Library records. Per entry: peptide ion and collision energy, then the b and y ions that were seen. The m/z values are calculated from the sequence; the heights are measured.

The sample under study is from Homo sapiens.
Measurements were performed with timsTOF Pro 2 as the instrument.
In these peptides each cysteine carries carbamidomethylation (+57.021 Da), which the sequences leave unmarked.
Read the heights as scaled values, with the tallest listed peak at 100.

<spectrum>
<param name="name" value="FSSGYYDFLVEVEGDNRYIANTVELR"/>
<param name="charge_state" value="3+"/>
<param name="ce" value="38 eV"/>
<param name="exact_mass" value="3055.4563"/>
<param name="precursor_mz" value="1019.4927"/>
<mass>825.416 1176.595 1128.018 379.161 288.203 939.471 989.005 542.225 1368.169 820.315 1339.658 1258.127 235.108 1045.547 760.894 1308.578 674.870 417.246 967.383 1080.467 705.288 1119.082 1411.685 1179.536 874.950 802.442</mass>
<h>100 80 75 72 70 68 68 66 58 57 57 55 47 45 42 42 37 33 33 32 30 30 30 29 28 13</h>
<annotation>"y14++" "y20++" "b19++" "b4" "y2" "y16++" "y17++" "b5" "y23++" "b7" "y22++" "y21++" "b2" "y18++" "y13++" "b11" "y11++" "y3" "b8" "b9" "b6" "y19++" "y24++" "b10" "y15++" "y7"</annotation>
</spectrum>

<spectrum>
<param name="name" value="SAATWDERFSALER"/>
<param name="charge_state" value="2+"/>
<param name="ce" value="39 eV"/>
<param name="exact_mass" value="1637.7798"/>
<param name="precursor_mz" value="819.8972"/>
<mass>517.241 304.162 331.161 1464.675 722.383 417.246 632.267 1222.549 575.315 878.484 1308.633</mass>
<h>100 65 55 55 51 46 46 41 35 30 14</h>
<annotation>"b5" "y2" "b4" "b13" "y6" "y3" "b6" "b11" "y5" "y7" "y10"</annotation>
</spectrum>

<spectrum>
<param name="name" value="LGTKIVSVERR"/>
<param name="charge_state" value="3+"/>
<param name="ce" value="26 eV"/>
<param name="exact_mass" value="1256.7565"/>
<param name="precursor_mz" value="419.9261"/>
<mass>429.761 373.219 544.333 559.331 572.844 400.255 493.809 745.432 646.363 331.220 323.685 798.508 460.263</mass>
<h>100 49 41 38 36 30 28 26 22 21 19 15 8</h>
<annotation>"y7++" "y6++" "y9++" "y4" "y10++" "b4" "y8++" "y6" "y5" "y2" "y5++" "b8" "y3"</annotation>
</spectrum>

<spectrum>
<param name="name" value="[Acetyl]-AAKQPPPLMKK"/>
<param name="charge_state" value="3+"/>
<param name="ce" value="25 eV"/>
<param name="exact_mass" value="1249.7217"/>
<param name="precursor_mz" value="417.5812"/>
<mass>357.223 441.246 616.385 313.187 635.351 318.179 810.491 406.248 713.438 538.298 423.248 519.332</mass>
<h>100 91 90 59 49 43 32 30 27 13 12 12</h>
<annotation>"y6++" "b4" "y5" "b3" "b6" "b6++" "y7" "y3" "y6" "b5" "b8++" "y4"</annotation>
</spectrum>

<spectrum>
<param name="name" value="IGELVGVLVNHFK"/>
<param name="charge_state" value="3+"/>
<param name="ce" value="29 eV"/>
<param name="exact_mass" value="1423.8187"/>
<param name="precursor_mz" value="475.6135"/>
<mass>913.525 545.283 457.266 644.352 1012.594 431.240 300.155 413.239 757.436</mass>
<h>100 71 36 33 31 16 14 14 14</h>
<annotation>"y8" "y4" "y8++" "y5" "y9" "y3" "b3" "b4" "y6"</annotation>
</spectrum>